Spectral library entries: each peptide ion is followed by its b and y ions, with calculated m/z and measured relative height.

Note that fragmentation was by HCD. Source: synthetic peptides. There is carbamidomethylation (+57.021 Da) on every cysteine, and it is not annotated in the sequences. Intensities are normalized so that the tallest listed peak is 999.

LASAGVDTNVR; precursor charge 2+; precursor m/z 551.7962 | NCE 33
175.119;110 "y1"
185.128;679 "b2"
272.160;230 "b3"
274.187;30 "y2"
343.198;20 "b4"
352.190;20 "y6++"
380.701;20 "y7++"
388.230;50 "y3"
400.219;30 "b5"
416.220;40 "y8++"
459.736;20 "y9++"
489.278;390 "y4"
604.305;679 "y5"
703.373;230 "y6"
760.395;999 "y7"
831.432;330 "y8"
918.464;779 "y9"
989.501;180 "y10"

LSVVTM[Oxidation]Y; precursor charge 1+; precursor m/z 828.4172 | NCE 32
182.081;33 "y1"
201.123;410 "b2"
300.192;508 "b3"
329.117;966 "y2"
399.260;164 "b4"
430.164;999 "y3"
500.308;115 "b5"
529.233;82 "y4"

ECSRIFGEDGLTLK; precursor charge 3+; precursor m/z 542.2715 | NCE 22
147.113;41 "y1"
260.197;31 "y2"
290.081;51 "b2"
323.652;21 "b5++"
323.692;31 "y6++"
361.245;82 "y3"
397.187;41 "b6++"
416.724;72 "y8++"
474.329;31 "y4"
490.258;155 "y9++"
531.350;206 "y5"
546.800;21 "y10++"
624.851;82 "y11++"
646.377;391 "y6"
668.367;474 "y12++"
748.382;124 "y13++"
793.366;21 "b6"
832.441;999 "y8"
979.509;165 "y9"

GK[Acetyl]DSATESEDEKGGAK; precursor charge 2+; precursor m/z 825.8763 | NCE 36
147.113;120 "y1"
218.150;30 "y2"
228.134;999 "b2"
275.171;80 "y3"
332.193;589 "y4"
343.161;549 "b3"
430.193;120 "b4"
460.288;480 "y5"
501.230;80 "b5"
575.765;40 "y11++"
589.330;440 "y6"
602.278;70 "b6"
704.357;290 "y7"
712.313;40 "y14++"
833.400;210 "y8"
920.432;719 "y9"
1049.475;420 "y10"
1150.522;739 "y11"
1221.559;300 "y12"
1308.591;320 "y13"
1423.618;380 "y14"

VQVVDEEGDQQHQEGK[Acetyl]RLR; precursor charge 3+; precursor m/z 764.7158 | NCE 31
175.119;20 "y1"
228.134;649 "b2"
327.203;210 "b3"
661.358;420 "y10++"
671.431;30 "y5"
747.382;210 "y12++"
811.903;130 "y13++"
876.425;300 "y14++"
924.922;20 "b16++"
933.938;559 "y15++"
983.472;709 "y16++"
1033.006;999 "y17++"
1097.036;20 "y18++"